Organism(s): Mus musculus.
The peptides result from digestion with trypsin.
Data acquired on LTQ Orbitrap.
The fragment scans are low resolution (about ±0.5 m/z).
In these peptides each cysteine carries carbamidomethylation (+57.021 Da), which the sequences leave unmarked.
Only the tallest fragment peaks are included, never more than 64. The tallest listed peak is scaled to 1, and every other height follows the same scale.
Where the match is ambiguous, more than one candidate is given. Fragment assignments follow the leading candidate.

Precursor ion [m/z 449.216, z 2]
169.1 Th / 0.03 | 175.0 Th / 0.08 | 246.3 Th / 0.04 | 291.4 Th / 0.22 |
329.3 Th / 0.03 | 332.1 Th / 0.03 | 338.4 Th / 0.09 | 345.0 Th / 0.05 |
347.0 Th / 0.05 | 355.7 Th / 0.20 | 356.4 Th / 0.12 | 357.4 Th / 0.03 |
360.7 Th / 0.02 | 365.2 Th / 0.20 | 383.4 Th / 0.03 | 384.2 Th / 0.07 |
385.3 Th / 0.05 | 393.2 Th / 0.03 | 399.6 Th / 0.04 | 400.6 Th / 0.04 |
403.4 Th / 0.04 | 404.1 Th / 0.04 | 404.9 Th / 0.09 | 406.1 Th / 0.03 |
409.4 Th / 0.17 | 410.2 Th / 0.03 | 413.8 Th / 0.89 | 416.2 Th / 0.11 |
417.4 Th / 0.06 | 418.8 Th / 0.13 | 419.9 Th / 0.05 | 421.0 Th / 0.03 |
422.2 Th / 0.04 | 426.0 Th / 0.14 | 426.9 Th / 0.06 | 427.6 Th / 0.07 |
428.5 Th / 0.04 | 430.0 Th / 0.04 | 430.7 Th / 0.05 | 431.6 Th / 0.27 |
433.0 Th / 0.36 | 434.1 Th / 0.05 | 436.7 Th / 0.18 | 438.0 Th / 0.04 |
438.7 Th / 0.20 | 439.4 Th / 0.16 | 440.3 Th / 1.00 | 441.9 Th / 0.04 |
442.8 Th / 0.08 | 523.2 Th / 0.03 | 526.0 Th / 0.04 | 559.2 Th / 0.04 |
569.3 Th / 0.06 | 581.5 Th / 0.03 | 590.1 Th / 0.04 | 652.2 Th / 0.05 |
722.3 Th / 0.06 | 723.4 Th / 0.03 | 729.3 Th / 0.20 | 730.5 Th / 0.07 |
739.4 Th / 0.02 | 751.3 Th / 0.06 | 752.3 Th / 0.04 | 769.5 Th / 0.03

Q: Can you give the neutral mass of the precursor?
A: Computed: 896.417 Da. Method: (m/z − 1.00728) × 2.

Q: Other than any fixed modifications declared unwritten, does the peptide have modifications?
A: No, nothing to report.

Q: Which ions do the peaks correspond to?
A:
mz,ion
169.1,b2
246.3,y2
365.2,y3-H2O or y6++
383.4,y3
404.9,y7-H2O++
413.8,y7++
569.3,y5
652.2,b6
729.3,y6
751.3,b7
752.3,b7 iso1

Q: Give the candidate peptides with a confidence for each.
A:
* APCEGHVK (confidence 99%)

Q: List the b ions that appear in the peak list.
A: b2, b6 and b7.

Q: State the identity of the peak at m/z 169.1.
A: m/z 169.1 = b2; the first 2 residues (AP), charge 1+.